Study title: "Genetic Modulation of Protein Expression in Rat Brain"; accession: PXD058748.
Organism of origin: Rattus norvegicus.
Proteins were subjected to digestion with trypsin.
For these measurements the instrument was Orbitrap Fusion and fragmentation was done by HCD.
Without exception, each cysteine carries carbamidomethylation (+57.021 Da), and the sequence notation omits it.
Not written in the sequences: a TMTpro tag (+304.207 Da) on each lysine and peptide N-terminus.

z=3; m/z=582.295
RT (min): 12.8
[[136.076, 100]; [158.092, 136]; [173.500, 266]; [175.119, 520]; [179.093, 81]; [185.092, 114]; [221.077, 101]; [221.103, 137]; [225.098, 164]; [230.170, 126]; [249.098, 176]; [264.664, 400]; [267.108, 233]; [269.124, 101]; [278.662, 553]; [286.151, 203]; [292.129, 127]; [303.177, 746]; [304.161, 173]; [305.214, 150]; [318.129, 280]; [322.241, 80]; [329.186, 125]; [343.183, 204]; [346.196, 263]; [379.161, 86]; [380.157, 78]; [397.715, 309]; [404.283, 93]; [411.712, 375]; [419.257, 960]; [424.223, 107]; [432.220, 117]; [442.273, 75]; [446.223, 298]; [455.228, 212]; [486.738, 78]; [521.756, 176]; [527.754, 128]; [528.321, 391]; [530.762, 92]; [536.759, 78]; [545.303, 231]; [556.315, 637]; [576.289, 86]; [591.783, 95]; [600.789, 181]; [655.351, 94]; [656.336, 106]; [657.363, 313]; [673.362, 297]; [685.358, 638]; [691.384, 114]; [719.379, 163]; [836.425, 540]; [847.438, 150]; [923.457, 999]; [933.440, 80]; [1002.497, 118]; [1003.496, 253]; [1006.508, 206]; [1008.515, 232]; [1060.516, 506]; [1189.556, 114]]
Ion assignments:
  923.457 y7
  419.257 b1
  303.177 y2
  685.358 b3
  556.315 b2
  278.662 b2(2+)
  836.425 y6
  175.119 y1
  1060.516 y8
  528.321 a2
  411.712 b4(2+)
  657.363 a3
  446.223 b5-H2O(2+)
  673.362 y5
  267.108 int HE
  545.303 y4
  455.228 b5(2+)
  343.183 b3(2+)
  286.151 y2-NH3
  600.789 b7(2+)
  521.756 y8-H2O(2+)
  249.098 int HE-H2O
  225.098 int HS
  305.214 whole tag
  158.092 y1-NH3
  527.754 b6-H2O(2+)
  292.129 int YQ
  432.220 y3
  1189.556 y9
  656.336 y5-NH3
  136.076 imm(Y)
  591.783 b7-H2O(2+)
  655.351 y5-H2O
  530.762 y8(2+)
  379.161 int SYQ
  576.289 precursor-H2O(3+)
  536.759 b6(2+)
Assignment: NHEHSYQLEQR
Probability correct: 0.99
Also possible: none
Intensity explained: 72%
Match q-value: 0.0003
From protein: Ankyrin repeat and IBR domain-containing protein 1 (Ankib1, D4A731)
Species: Rattus norvegicus
Observed mass: 1743.863 Da
Order not fixed by the main ion series: none